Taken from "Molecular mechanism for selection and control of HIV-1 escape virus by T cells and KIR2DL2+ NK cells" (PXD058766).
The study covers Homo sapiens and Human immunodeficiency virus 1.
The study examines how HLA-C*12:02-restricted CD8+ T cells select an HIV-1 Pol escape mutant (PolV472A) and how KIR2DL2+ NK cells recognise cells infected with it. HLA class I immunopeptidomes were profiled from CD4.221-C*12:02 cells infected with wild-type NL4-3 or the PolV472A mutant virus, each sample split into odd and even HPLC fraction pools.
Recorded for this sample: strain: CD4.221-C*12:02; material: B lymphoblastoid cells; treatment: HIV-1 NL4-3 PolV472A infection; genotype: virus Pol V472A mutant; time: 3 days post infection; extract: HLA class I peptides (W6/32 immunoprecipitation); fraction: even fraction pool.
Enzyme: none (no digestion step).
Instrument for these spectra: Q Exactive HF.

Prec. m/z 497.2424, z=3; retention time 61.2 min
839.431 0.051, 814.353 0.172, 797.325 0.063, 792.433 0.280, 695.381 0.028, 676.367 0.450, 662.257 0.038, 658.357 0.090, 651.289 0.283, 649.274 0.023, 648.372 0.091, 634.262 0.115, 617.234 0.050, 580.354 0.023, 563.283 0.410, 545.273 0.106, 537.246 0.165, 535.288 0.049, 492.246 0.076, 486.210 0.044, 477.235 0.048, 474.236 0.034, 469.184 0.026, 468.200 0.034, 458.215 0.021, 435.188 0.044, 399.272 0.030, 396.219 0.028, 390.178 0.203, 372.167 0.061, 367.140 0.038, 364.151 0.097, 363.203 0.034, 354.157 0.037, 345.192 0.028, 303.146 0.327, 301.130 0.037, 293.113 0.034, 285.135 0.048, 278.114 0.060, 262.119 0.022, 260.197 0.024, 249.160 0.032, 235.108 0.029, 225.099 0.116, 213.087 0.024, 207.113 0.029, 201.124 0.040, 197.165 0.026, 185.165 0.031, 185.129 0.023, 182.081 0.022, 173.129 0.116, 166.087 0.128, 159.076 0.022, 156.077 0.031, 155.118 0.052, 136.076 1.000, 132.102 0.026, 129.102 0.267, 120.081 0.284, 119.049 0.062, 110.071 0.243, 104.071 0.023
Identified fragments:
* 166.087 = y1
* 303.146 = y2
* 390.178 = y3
* 537.246 = y4
* 651.289 = y5
* 814.353 = y6
* 363.203 = b3
* 492.246 = b4
* 563.283 = b5
* 676.367 = b6
* 839.431 = b7
* 285.135 = y2-18
* 372.167 = y3-18
* 634.262 = y5-17
* 797.325 = y6-17
* 345.192 = b3-18
* 474.236 = b4-18
* 545.273 = b5-18
* 658.357 = b6-18
* 535.288 = a5
* 648.372 = a6
* 185.129 = internal-AL
* 207.113 = internal-AY-28
* 225.099 = internal-SH
* 235.108 = internal-AY
* 262.119 = internal-NF
* 278.114 = internal-YN
* 293.113 = internal-YE
* 364.151 = internal-AYE
* 435.188 = internal-AYEA
* 477.235 = internal-YEAL
* 486.210 = internal-NFSH
* 110.071 = immonium H
* 120.081 = immonium F
* 136.076 = immonium Y
Rank 1: KAYEALYNFSHF
Conf.: confident
Could also be: none close
Chemical formula: C72H96N16O19 | Mass error: +1.1 ppm | Bonds covered: 9 of 11 | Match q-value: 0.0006 | Protein match: Activating signal cointegrator 1 complex subunit 3 (ASCC3, Q8N3C0) | Species: Homo sapiens | Neutral mass: 1488.705 Da